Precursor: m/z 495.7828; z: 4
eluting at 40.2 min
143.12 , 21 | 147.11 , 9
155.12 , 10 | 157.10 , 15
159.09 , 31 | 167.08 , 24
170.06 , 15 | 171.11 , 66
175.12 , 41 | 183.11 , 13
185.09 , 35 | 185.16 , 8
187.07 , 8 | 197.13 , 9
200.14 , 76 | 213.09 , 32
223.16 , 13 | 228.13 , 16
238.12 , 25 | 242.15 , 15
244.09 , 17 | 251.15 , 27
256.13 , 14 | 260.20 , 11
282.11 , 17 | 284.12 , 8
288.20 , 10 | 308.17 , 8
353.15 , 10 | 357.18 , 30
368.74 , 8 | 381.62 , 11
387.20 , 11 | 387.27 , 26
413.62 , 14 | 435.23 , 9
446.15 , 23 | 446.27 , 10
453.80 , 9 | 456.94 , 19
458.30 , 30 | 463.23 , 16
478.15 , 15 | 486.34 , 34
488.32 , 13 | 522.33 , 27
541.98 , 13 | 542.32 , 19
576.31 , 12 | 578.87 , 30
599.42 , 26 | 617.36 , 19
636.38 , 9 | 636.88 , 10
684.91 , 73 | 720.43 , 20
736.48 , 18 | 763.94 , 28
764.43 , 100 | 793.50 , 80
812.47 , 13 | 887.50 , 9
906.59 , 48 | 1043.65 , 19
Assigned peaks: 143.12 -> a2+; 157.10 -> int. PS-CO; 167.08 -> int. PS-H2O; 171.11 -> b2+; 175.12 -> y1+; 185.09 -> int. PS; 187.07 -> int. AD; 213.09 -> int. DP; 223.16 -> int. LH-CO; 238.12 -> int. PSA-H2O; 242.15 -> b3+; 244.09 -> int. GAD; 251.15 -> int. LH; 256.13 -> int. PSA; 284.12 -> int. ADP; 288.20 -> y2+; 308.17 -> int. HLG; 357.18 -> b4+; 368.74 -> y6++; 387.27 -> y3+; 453.80 -> y8++; 456.94 -> y12+++; 463.23 -> int. PDLH; 486.34 -> y4+; 522.33 -> y9++; 541.98 -> y15+++; 542.32 -> y15+++ isotope; 576.31 -> int. PDLHL; 578.87 -> y10++; 599.42 -> y5+; 636.38 -> y11++; 636.88 -> y11++ isotope; 684.91 -> y12++; 720.43 -> y13++; 736.48 -> y6+; 763.94 -> y14++; 793.50 -> y7+; 812.47 -> y15++; 906.59 -> y8+; 1043.65 -> y9+
Shortlist:
1) LGADPSAPDLHLGHLVVLR (0.99)
Formula: C89H146N26O25
Monoisotopic mass: 1979.0952 Da
Precursor error: +3.5 ppm
Matched intensity: 66%
Backbone bonds with an ion: 17 of 18
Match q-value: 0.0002
Protein match: Tyrosine--tRNA ligase (tyrS, B5Y9R1)
Measured neutral mass: 1979.102 Da
Order taken from the database: L1-G2

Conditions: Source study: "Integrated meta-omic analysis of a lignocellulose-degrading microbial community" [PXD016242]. Sample details: organism: SEM1b microbial consortium (Ruminiclostridium thermocellum, Coprothermobacter proteolyticus, Methanothermobacter thermautotrophicus and others); material: cells from culture; medium: spruce cellulose medium; time: 23 h. Digestion was done with trypsin. Instrument: Q Exactive (fragmentation by HCD).